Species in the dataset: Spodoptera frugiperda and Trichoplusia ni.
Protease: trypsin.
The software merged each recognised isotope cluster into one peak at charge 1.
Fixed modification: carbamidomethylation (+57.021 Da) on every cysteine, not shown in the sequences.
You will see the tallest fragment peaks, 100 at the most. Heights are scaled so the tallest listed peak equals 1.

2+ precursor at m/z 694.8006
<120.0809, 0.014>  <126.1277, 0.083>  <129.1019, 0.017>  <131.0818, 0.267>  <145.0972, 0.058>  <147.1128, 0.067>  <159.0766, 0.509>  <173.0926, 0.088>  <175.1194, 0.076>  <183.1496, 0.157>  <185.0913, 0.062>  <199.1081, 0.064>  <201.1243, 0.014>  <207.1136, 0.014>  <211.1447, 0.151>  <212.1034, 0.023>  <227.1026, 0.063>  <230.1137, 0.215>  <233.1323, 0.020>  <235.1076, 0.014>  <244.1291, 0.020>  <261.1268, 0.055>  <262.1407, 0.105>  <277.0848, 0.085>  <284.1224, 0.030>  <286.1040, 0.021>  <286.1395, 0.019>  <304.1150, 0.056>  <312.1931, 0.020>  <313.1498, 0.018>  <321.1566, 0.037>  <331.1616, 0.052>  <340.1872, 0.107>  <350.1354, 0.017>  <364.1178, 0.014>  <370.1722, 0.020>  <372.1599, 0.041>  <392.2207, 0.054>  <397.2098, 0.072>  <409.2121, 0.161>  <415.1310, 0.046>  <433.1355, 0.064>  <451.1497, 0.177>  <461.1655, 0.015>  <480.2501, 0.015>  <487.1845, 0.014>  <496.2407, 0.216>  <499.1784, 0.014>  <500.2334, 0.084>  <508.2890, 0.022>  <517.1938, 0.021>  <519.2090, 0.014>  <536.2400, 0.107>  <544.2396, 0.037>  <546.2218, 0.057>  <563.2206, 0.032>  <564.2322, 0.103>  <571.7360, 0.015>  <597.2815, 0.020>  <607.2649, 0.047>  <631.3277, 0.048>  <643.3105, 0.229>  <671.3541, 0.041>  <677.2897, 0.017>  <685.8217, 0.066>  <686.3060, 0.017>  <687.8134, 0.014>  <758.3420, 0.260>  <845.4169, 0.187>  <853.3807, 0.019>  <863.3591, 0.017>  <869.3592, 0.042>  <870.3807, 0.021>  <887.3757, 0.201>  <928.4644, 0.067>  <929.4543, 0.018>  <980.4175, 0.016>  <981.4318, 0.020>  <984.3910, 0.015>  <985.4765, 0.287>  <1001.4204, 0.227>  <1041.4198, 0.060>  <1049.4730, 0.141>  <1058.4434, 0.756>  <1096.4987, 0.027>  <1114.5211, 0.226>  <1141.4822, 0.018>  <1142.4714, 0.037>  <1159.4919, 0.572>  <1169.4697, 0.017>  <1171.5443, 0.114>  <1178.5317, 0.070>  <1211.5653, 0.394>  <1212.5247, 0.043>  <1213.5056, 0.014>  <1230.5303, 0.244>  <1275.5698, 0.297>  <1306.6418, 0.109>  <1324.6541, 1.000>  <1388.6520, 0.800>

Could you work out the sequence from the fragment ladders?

Precursor record: m/z 694.8006 | charge 2+ | neutral mass 1387.587 Da.

y series | from C-terminus | start H2O + H+ (19.018):
y1 147.1128: +128.0950 = K
y2 262.1407: +115.0279 = D
y3 409.2121: +147.0714 = F
y4 496.2407: +87.0286 = S
y5 643.3105: +147.0698 = F
y6 758.3420: +115.0315 = D
y7 887.3757: +129.0337 = E
y8 1001.4204: +114.0447 = N
y9 1058.4434: +57.0230 = G
y10 1159.4919: +101.0485 = T
y11 1230.5303: +71.0384 = A
Interval from the last y ion to the full peptide (MH+): 158.06 = a gap consistent with A + S, or G + T

b ions, from the N-terminus, starting at a proton (1.007):
b2 159.0766: +158.0693 = a gap consistent with A + S, or G + T
b3 230.1137: +71.0371 = A
b4 331.1616: +101.0479 = T

What the steps support is <gap 158.0693>ATGNEDFSFDK; they leave the rest open.

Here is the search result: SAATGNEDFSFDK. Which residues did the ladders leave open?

158.0693 = SA (calculated 158.069)
Total: 1387.589 Da calculated, 1387.587 Da from the precursor.

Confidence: 99%
Ions assigned:
120.0809 → Imm-F
129.1019 → y1-H2O
131.0818 → a2
145.0972 → int(AT-CO)
147.1128 → y1
159.0766 → b2
173.0926 → int(AT)
207.1136 → int(FS-CO)
212.1034 → b3-H2O
230.1137 → b3
235.1076 → int(FS)
244.1291 → y2-H2O
262.1407 → y2
313.1498 → b4-H2O
331.1616 → b4
350.1354 → int(DFS)
370.1722 → b5-H2O
409.2121 → y3
496.2407 → y4
571.7360 → y10-NH3++
643.3105 → y5
758.3420 → y6
887.3757 → y7
984.3910 → y8-NH3
1001.4204 → y8
1041.4198 → y9-NH3
1058.4434 → y9
1141.4822 → y10-H2O
1142.4714 → y10-NH3
1159.4919 → y10
1212.5247 → y11-H2O
1213.5056 → y11-NH3
1230.5303 → y11